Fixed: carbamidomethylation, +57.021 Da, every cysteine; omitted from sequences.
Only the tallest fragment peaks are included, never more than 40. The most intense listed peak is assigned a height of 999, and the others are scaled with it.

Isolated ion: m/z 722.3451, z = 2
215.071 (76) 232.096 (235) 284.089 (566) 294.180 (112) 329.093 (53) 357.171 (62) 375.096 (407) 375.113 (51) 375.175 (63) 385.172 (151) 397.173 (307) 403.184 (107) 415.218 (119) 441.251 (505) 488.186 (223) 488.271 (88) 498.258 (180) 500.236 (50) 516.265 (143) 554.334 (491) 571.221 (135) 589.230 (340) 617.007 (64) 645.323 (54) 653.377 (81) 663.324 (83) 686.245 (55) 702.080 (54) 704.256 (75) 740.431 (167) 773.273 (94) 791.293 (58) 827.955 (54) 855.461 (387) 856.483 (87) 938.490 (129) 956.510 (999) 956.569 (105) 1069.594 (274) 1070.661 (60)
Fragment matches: 294.180 y2 +FK, 441.251 y3 +F, 554.334 y4 +L, 740.431 y6 +SV, 855.461 y7 +D, 956.510 y8 +T, 1069.594 y9 +I, 375.096 b3 +[Formyl]-GEC, 488.186 b4 +I, 589.230 b5 +T, 704.256 b6 +D, 791.293 b7 +S, 938.490 y8-H2O, 571.221 b5-H2O, 686.245 b6-H2O, 773.273 b7-H2O, 403.184 internal TDSV, 415.218 internal DSVL
Leading candidate: [Formyl]-GECITDSVLFFK (90%)
PTMs: formylation on the N-terminus | Formula: C65H98N14O21S | Mass error: +0.3 ppm | Matched intensity: 64% | Bonds covered: 8 of 11 | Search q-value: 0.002

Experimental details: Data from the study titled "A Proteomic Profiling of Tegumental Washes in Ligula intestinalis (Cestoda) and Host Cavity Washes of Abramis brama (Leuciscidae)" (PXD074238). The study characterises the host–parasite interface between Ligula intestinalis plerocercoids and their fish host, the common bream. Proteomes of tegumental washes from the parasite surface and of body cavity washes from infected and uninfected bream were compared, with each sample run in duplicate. Sample conditions: extract: PBS wash with protease inhibitors. Protease for the digest: trypsin. Acquisition instrument: timsTOF Pro.